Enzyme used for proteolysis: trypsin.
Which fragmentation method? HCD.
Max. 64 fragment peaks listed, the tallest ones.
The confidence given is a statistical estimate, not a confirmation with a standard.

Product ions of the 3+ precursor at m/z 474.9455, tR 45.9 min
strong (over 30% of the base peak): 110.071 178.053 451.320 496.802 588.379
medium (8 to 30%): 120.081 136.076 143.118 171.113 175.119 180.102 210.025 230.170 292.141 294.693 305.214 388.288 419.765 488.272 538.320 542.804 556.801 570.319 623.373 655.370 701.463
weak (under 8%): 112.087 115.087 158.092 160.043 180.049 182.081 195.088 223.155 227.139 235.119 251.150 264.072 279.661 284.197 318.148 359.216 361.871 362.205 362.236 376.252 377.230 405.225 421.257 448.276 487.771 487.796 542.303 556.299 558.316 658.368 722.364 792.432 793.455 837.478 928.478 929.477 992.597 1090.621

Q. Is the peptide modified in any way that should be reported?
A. Yes. What should be reported: oxidation on M4 and a TMTpro tag on K10.

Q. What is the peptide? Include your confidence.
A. IGIM[Oxidation]PGHIHK[TMTpro] 0.99

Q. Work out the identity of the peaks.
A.
  110.071 Imm-H
  143.118 a2
  171.113 b2
  195.088 int. GH
  223.155 int. HI-CO
  251.150 int. HI
  284.197 b3
  292.141 int. PGH
  294.693 y2^2+
  305.214 cleaved tag
  318.148 int. GIM[Oxidation]
  405.225 int. PGHI
  419.765 y4^2+
  448.276 y5^2+
  451.320 y1
  496.802 y6^2+
  538.320 y7-CH4SO^2+
  570.319 y7^2+
  588.379 y2
  623.373 y9-CH4SO^2+
  655.370 y9^2+
  658.368 b7-CH4SO
  701.463 y3
  722.364 b7
  992.597 y6

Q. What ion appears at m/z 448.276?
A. That peak, m/z 448.276, is y5^2+: the last 5 residues (GHIHK), charge 2+.

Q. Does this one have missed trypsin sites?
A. Zero.

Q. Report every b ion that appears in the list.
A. b2, b3 and b7.